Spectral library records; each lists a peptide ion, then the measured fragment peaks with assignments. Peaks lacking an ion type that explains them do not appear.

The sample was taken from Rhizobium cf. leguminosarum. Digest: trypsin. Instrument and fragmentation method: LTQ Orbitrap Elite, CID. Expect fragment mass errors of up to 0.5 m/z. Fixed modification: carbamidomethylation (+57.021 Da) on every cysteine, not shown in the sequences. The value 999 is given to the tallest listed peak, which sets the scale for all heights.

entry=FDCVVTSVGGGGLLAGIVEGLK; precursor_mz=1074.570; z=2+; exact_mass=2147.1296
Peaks
715.26 <229> "y7";
786.36 <211> "y8";
890.28 <125> "b8-H2O";
899.43 <176> "y9";
1004.35 <97> "b10-H2O";
1012.40 <140> "y10";
1126.49 <166> "y12";
1183.57 <402> "y13";
1231.38 <93> "b13-H2O";
1240.63 <999> "y14";
1241.57 <167> "y14 M+1";
1339.62 <116> "y15";
1362.57 <92> "b14";
1426.70 <181> "y16";
1433.59 <120> "b15";
1527.74 <207> "y17";
1603.59 <168> "b17"
Certainty: 99%

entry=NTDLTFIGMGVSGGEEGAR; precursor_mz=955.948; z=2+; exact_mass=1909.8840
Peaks
618.19 <61> "y6";
657.22 <64> "y7-H2O";
674.27 <66> "b6-H2O";
675.25 <161> "y7 or b6-NH3";
762.27 <334> "y8";
763.20 <61> "y8 M+1";
787.38 <168> "b7-H2O";
805.36 <118> "b7";
845.35 <66> "b8-NH3";
861.40 <90> "y9";
918.36 <398> "y10";
919.34 <98> "y10 M+1";
975.47 <62> "b9-H2O";
976.42 <119> "b9-NH3";
993.40 <69> "b9";
1049.47 <151> "y11";
1106.51 <999> "y12";
1107.47 <214> "y12 M+1";
1131.54 <101> "b11-H2O";
1149.54 <187> "b11";
1150.47 <45> "b11 M+1";
1208.60 <82> "a12";
1219.55 <343> "y13";
1236.57 <82> "b12";
1366.71 <199> "y14";
1367.74 <56> "y14 M+1";
1467.66 <113> "y15";
1468.65 <51> "y15 M+1"
Certainty: 99%

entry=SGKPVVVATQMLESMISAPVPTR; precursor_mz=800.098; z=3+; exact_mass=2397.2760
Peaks
373.17 <211> "y3";
569.22 <999> "y5";
570.33 <134> "y5 M+1";
640.35 <738> "y6";
641.26 <157> "y6 M+1";
727.38 <437> "y7";
779.83 <206> "b15++";
836.84 <226> "b16++";
840.44 <357> "y8";
841.53 <134> "y8 M+1";
866.37 <107> "y16++";
871.38 <151> "b17-NH3++ or b17-H2O++";
880.37 <647> "b17++";
906.40 <144> "b18-H2O++";
915.44 <944> "b18++";
964.45 <125> "b19++";
965.96 <104> "y18++";
971.59 <110> "y9";
1004.48 <184> "b20-H2O++";
1013.97 <899> "b20++";
1058.51 <125> "y10";
1127.51 <240> "y21++"
Certainty: 99%